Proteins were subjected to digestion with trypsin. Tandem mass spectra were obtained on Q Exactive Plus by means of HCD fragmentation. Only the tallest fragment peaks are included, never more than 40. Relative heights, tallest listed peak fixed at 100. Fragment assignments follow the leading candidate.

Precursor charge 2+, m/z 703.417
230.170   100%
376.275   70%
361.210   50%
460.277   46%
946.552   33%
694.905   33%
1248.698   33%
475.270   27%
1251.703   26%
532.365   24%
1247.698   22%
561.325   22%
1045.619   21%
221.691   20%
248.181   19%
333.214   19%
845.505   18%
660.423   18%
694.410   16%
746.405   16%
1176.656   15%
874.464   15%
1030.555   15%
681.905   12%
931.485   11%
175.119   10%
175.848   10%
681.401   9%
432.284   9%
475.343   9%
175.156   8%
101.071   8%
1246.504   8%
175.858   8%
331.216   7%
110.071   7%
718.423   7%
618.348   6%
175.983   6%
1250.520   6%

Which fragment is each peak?
101.071 = immonium Q, 230.170 = tag ion, 333.214 = a1, 361.210 = b1, 376.275 = y1, 432.284 = a2, 460.277 = b2, 475.343 = y2, 532.365 = y3, 561.325 = b3, 618.348 = b4, 660.423 = y4, 694.410 = precursor-H2O++, 694.905 = precursor-NH3++, 746.405 = b5, 845.505 = y6, 874.464 = b6, 931.485 = b7, 946.552 = y7, 1030.555 = b8, 1045.619 = y8

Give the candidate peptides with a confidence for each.
(+229.16)-MVTGQQGVK(+229.16)
Reliability: 0.99

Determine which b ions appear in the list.
b1, b2, b3, b4, b5, b6, b7 and b8.

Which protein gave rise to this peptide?
ABC transporter substrate-binding protein (DQK91_18325, A0A6P1ZBF7), residues 465 to 473.